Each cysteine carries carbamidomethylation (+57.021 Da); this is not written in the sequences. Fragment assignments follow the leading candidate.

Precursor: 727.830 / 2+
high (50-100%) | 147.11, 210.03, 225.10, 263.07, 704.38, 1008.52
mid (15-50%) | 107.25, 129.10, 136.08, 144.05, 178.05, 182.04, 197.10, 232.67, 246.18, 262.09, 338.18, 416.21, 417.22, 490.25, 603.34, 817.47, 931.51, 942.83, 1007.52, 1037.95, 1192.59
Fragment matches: y1 +K 147.11, y2 +V 246.18, y4 +ED 490.25, y5 +L 603.34, y6 +T 704.38, y7 +I 817.47, y8 +N 931.51, y10 +NM(+15.99) 1192.59, b2 +DM(+15.99) 263.07, y1-H2O 129.10
Candidates, best first:
1. DM(+15.99)NM(+15.99)NITLEDVK: 0.99
Modifications: oxidation on M2 and oxidation on M4
Molecular formula: C58H99N15O24S2
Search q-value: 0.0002
Neutral mass: 1453.645 Da
Residues the ladder does not order: D1-M2, N3-M4, E9-D10

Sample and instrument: The proteins had been digested by trypsin. Recorded with HCD fragmentation (instrument: Q Exactive).